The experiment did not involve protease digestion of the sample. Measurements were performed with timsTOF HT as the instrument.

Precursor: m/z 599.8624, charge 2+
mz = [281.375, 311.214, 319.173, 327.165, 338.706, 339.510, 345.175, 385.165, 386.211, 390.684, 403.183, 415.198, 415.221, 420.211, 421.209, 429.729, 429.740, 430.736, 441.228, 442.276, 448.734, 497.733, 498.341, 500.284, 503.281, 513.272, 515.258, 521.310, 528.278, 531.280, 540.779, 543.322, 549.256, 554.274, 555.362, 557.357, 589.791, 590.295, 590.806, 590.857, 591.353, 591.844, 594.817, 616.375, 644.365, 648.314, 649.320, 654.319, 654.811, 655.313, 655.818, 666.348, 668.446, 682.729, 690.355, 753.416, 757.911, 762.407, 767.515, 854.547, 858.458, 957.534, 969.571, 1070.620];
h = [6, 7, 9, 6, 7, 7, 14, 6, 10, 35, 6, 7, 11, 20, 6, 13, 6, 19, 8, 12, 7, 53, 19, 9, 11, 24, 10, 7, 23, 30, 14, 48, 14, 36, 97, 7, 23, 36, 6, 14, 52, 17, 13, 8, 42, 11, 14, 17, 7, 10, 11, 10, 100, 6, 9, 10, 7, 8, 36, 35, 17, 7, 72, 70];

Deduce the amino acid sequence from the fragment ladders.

Given a precursor m/z of 599.8624 and a charge of 2+, the neutral mass equals 1197.710 Da.

y series, read from the C-terminus, starting from water plus a proton (19.018):
y? 498.341: +479.323 = a gap that this step does not resolve
y? 555.362: +57.021 = G
y? 668.446: +113.084 = L/I
y? 767.515: +99.069 = V
y? 854.547: +87.032 = S
y? 969.571: +115.024 = D
y? 1070.620: +101.049 = T
From the final y ion to the whole peptide (MH+): 128.10 = K

From the N-terminus, the b series, with one proton (1.007) as its origin:
b? 345.175: +344.168 = a gap that this step does not resolve
b? 531.280: +186.105 = possibly S + V
b? 644.365: +113.085 = L/I

That gives KTDSVLG[479.323 Da]; these steps do not settle the rest. L = Leu or Ile.

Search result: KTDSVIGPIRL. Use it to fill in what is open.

PIRL weighs 479.322, for the gap of 479.323.
Calculated mass 1197.708 Da; observed 1197.710 Da.

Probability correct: 99%
Ions assigned: 327.165 = b3-H2O, 345.175 = b3, 403.183 = internal TDSV, 415.221 = internal DSVI, 498.341 = y4, 503.281 = a5, 513.272 = b5-H2O, 531.280 = b5, 555.362 = y5, 590.857 = p-H2O++, 591.353 = p-NH3++, 644.365 = b6, 668.446 = y6, 767.515 = y7, 854.547 = y8, 969.571 = y9, 1070.620 = y10